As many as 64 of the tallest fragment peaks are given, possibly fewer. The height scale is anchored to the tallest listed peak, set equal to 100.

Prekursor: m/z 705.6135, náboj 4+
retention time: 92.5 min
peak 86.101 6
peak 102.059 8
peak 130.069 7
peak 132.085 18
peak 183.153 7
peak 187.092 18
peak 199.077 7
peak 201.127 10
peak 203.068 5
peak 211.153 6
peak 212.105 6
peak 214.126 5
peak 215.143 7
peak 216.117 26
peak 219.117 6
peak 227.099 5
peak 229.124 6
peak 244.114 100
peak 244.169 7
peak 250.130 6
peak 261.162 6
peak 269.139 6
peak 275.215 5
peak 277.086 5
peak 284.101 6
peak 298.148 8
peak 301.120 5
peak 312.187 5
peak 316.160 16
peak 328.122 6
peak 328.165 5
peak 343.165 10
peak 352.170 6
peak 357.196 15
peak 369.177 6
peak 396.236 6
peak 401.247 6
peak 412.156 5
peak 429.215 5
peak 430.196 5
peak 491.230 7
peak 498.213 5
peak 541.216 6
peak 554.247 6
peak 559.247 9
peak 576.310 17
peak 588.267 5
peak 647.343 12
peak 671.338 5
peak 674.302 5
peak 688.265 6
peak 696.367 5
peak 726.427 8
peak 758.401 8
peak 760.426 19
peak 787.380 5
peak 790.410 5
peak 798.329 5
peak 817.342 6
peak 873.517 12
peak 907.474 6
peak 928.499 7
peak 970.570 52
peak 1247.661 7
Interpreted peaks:
275.215	y2 +KK
576.310	y5 +DAD
647.343	y6 +A
760.426	y7 +I
873.517	y8 +I
970.570	y9 +P
1247.661	y11 +NY
244.114	b2 +GW
357.196	b3 +I
559.247	b5 +SD
216.117	a2
201.127	int. IS
203.068	int. SD
229.124	int. DI
328.165	int. NVN
343.165	int. DIN
429.215	int. NTNV
430.196	int. SDIN
491.230	int. NVNY
102.059	imm(E)
Candidate peptides:
1) GWISDINETQNTNVNYPIIADADKK	90%
Chemical formula: C123H191N33O43 | Monoisotopic mass: 2818.3774 Da | Order not fixed by the main ion series: G1-W2, S4-D5, I6-V14, N15-Y16, D21-D23

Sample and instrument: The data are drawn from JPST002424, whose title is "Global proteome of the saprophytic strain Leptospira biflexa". The study catalogues the global proteome of the saprophytic spirochete Leptospira biflexa serovar Patoc strain Patoc 1 (Paris). It compares the proteome with that of pathogenic Leptospira interrogans by orthology analysis. The runs are gel sections of SDS-PAGE lanes of L. biflexa protein samples. Sample details: organism: Leptospira biflexa; strain: serovar Patoc strain Patoc 1 (Paris); fraction: gel section 9. Protease for the digest: trypsin. Instrument | Q Exactive.